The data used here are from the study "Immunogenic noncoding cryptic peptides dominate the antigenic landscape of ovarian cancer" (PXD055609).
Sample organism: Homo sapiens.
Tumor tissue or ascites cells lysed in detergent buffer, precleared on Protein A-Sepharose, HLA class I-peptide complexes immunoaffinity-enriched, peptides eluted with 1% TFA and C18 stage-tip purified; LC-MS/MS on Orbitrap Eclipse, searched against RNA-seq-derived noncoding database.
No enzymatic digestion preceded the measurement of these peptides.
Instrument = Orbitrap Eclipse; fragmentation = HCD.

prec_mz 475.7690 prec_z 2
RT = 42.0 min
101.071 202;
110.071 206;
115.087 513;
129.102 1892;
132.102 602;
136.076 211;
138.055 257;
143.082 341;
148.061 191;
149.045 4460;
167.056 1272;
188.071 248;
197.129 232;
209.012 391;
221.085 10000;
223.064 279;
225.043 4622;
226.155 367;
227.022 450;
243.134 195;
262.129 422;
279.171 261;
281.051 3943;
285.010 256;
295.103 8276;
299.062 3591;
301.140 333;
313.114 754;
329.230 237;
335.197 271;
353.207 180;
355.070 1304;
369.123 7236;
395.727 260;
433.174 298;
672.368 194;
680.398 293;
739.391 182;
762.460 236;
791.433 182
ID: AAQTKATFL, 85%
PTMs: none | Intensity explained: 5% | Taxon: Homo sapiens
Identified fragments:
- 132.102: y1
- 279.171: y2
- 680.398: y6
- 143.082: b2
- 672.368: b7
- 791.433: y7-NH3
- 395.727: y7-H2O++
- 115.087: a2
- 101.071: Q immonium